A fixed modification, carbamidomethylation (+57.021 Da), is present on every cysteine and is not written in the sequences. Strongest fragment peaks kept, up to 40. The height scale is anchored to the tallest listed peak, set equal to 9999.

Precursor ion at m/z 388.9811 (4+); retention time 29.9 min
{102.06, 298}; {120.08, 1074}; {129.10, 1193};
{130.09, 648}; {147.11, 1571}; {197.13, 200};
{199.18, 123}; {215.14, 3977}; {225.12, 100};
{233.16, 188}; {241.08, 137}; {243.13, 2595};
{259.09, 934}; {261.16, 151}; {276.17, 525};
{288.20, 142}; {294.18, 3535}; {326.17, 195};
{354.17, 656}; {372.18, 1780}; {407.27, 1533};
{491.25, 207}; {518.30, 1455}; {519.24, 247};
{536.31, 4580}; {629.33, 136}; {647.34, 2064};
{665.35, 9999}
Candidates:
1. TLAKKGNIPVGYYK with an M+1 precursor (very low)
Precursor neutral mass: 1551.895 Da (M+1 peak)
Fragment assignments:
- 215.14: b2
- 147.11: y1
- 129.10: y1-H2O
- 130.09: y1-NH3
- 197.13: b2-H2O
- 629.33: y5

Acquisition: Cleaved with trypsin. Run on Q Exactive HF-X.